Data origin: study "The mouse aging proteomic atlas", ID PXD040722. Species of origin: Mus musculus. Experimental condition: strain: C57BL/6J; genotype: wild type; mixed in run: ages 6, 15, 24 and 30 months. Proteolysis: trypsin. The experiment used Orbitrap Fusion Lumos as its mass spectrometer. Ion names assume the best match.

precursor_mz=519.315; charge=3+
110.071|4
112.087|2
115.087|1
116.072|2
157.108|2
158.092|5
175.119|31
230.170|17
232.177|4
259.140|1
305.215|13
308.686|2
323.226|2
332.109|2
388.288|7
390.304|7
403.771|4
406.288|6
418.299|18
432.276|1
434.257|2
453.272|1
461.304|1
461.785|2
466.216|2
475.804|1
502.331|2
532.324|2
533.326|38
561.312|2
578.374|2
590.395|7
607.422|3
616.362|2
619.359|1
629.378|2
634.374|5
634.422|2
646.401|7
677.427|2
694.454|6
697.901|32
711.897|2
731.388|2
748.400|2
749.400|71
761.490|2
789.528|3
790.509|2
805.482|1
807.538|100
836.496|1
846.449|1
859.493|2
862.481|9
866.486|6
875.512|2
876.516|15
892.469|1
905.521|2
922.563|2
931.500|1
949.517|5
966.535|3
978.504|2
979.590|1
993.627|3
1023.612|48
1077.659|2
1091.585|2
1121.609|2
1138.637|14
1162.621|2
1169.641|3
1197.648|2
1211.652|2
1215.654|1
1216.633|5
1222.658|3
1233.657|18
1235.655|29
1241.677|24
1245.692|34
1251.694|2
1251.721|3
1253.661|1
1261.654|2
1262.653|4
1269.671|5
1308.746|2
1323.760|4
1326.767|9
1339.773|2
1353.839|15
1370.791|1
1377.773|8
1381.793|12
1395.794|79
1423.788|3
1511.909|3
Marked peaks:
- 175.119: y1 +R
- 607.422: y2 +K(tmtpro)
- 694.454: y3 +S
- 922.563: y5 +VE
- 461.785: y5²⁺
- 1023.612: y6 +T
- 1138.637: y7 +D
- 418.299: b1 +(tmtpro)-I
- 533.326: b2 +D
- 634.374: b3 +T
- 862.481: b5 +VE
- 949.517: b6 +S
- 157.108: y1-H2O
- 158.092: y1-NH3
- 590.395: y2-NH3
- 677.427: y3-NH3
- 805.482: y4-H2O
- 453.272: y5-NH3²⁺
- 1121.609: y7-NH3
- 561.312: y7-NH3²⁺
- 616.362: b3-H2O
- 931.500: b6-H2O
- 390.304: a1
- 112.087: imm R-NH3
- 305.215: intact tag
Call: (tmtpro)-IDTVESK(tmtpro)R, 65%; else (tmtpro)-DITVESK(tmtpro)R, 10%